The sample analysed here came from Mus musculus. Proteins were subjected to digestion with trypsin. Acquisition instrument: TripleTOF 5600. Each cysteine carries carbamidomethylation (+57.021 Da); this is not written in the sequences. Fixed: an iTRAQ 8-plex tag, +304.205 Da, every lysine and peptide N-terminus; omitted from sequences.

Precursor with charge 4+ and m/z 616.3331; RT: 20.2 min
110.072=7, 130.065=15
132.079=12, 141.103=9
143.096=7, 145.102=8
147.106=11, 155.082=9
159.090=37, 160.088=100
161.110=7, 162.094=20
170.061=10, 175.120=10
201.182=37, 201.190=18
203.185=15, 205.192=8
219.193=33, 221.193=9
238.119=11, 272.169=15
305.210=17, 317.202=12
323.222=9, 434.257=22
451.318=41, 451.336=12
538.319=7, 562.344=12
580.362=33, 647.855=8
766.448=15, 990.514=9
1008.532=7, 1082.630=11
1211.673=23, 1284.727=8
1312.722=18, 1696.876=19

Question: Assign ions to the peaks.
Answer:
  451.318 y1+ +K
  580.362 y2+ +E
  766.448 y3+ +W
  434.257 b1+ +E
  1082.630 b4+ +SKE
  1211.673 b5+ +E
  1312.722 b6+ +T
  1696.876 b10+
  562.344 y2-H2O+
  647.855 b6-H2O++
  1284.727 a6+
  159.090 imm. W

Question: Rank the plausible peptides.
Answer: ESKEETPGTEWEK
Match probability: 99%
Other possibilities: -

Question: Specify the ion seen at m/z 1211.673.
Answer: m/z 1211.673: b5+, the first 5 residues (ESKEE), charge 1+.

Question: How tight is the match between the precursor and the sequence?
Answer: Calculation gives m/z 616.3349, hence an error of -2.9 ppm.

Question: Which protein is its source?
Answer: Clathrin light chain B (Cltb, Q6IRU5), residues 182 to 194.